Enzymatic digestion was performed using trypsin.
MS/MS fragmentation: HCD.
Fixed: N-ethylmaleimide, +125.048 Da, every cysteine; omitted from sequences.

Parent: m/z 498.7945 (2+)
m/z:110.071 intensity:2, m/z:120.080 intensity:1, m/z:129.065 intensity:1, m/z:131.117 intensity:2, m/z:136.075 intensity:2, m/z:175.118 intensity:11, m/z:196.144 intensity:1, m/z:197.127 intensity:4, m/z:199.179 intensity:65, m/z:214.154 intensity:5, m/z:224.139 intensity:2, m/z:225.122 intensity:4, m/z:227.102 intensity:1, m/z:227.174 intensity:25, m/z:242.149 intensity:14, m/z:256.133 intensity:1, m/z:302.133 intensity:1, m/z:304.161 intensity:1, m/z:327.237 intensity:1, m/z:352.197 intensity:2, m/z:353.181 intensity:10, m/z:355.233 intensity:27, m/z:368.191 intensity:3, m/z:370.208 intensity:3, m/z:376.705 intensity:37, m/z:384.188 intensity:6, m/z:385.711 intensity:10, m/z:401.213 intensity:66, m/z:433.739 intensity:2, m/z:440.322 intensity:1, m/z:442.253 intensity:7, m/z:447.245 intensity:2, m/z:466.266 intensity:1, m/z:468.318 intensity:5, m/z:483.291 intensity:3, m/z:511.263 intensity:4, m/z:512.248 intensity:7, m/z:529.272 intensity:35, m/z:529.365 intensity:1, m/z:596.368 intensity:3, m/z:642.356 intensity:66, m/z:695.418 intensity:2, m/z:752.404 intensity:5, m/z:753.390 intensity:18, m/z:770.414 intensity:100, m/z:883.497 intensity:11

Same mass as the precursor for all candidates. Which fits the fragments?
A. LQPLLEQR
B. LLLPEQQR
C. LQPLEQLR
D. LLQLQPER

Answer D: LLQLQPER.

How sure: confident, 99%
Interpreted peaks: 175.118 = y1, 199.179 = a2, 214.154 = internal LQ-CO, 227.102 = internal PE, 227.174 = b2, 242.149 = internal LQ, 256.133 = y4-H2O++, 304.161 = y2, 327.237 = a3, 355.233 = b3, 370.208 = internal QLQ, 376.705 = y6-H2O++, 384.188 = y3-NH3, 385.711 = y6++, 401.213 = y3, 433.739 = y7-NH3++, 440.322 = a4, 442.253 = y7++, 468.318 = b4, 483.291 = internal LQLQ, 511.263 = y4-H2O, 512.248 = y4-NH3, 529.272 = y4, 642.356 = y5, 752.404 = y6-H2O, 753.390 = y6-NH3, 770.414 = y6, 883.497 = y7